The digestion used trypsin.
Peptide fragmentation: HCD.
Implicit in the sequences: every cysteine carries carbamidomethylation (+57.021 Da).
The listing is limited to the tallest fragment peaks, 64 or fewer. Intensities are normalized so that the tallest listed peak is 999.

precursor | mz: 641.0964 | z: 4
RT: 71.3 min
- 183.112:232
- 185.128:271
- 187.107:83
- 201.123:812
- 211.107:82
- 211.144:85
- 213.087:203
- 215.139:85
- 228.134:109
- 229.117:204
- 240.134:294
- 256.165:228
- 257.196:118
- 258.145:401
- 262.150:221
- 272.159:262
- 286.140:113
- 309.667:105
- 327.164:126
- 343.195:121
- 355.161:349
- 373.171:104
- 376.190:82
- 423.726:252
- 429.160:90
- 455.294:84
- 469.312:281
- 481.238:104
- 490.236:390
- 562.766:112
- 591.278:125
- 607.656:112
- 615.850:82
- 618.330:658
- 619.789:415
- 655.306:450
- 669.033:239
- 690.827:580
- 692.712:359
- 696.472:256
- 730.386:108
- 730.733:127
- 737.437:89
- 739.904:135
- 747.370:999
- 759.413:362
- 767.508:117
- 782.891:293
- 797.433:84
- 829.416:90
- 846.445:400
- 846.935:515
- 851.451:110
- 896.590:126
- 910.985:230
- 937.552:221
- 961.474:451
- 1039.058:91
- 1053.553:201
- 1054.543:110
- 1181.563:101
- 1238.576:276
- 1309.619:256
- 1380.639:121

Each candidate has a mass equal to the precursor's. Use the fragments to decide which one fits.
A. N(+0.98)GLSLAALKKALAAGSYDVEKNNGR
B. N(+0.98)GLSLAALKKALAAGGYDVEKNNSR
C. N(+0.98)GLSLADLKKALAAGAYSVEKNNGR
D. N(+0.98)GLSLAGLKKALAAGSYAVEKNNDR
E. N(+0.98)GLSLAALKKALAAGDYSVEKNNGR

Option B, N(+0.98)GLSLAALKKALAAGGYDVEKNNSR. The counts of b and y ions that match are 18 for A, 28 for B, 5 for C, 5 for D and 18 for E.

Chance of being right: 99%
Annotation: 262.150 is y2; 376.190 is y3; 490.236 is y4; 618.330 is y5; 309.667 is y5(2+); 747.370 is y6; 846.445 is y7; 423.726 is y7(2+); 961.474 is y8; 481.238 is y8(2+); 562.766 is y9(2+); 1181.563 is y10; 591.278 is y10(2+); 1238.576 is y11; 619.789 is y11(2+); 1309.619 is y12; 655.306 is y12(2+); 1380.639 is y13; 690.827 is y13(2+); 782.891 is y15(2+); 846.935 is y16(2+); 910.985 is y17(2+); 607.656 is y17(3+); 669.033 is y19(3+); 692.712 is y20(3+); 759.413 is y22(3+); 286.140 is b3; 373.171 is b4; 829.416 is y7-17; 355.161 is b4-18; 258.145 is a3; 183.112 is internal LS-18; 185.128 is internal LA; 201.123 is internal LS; 211.107 is internal VE-18; 229.117 is internal VE; 256.165 is internal LAA; 257.196 is internal KK; 272.159 is internal SLA; 343.195 is internal SLAA